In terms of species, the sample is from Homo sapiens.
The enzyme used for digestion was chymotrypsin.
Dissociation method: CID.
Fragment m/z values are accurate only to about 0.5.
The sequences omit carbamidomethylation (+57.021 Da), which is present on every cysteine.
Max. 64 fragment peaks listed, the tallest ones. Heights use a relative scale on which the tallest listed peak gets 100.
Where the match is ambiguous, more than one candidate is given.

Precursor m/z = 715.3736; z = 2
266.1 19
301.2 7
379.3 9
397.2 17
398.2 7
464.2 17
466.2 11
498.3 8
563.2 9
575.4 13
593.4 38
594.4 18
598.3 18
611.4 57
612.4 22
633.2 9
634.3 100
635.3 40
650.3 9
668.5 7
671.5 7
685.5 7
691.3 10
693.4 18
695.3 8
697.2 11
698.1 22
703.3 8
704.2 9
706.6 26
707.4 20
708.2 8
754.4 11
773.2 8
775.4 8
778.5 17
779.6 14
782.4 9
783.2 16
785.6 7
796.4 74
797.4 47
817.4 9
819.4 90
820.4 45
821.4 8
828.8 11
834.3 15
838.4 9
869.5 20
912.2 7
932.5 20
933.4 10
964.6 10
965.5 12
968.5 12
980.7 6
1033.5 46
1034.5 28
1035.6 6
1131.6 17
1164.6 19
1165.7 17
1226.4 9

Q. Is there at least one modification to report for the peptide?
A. No, none.

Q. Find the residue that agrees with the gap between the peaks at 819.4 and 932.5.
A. Measured gap 113.1 versus residue mass 113.1: a match to leucine or isoleucine (L/I).

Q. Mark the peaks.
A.
y2: 266.1
b4-H2O or y3: 379.3
b4: 397.2
y4: 466.2
b5: 498.3
b6-H2O: 593.4
b6-H2O iso1: 594.4
b6: 611.4
b6 iso1: 612.4
y6: 634.3
y6 iso1: 635.3
b7-H2O: 650.3
b7: 668.5
p-H2O²⁺: 706.6
b8-H2O: 778.5
b8: 796.4
b8 iso1: 797.4
y8: 819.4
y8 iso1: 820.4
y9: 932.5
y9 iso1: 933.4
b10: 964.6
y10: 1033.5
b12: 1164.6
b12 iso1: 1165.7

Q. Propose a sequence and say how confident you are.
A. SLPVTLGQPASISC
Est. probability: 99%

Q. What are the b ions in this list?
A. b4, b5, b6, b7, b8, b10 and b12.

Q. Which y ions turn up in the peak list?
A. y2, y4, y6, y8, y9 and y10.

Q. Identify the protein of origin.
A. Immunoglobulin kappa variable 2D-30 (IGKV2D-30, A0A075B6S6), residues 30 to 43; number of other genes with the same peptide: 1.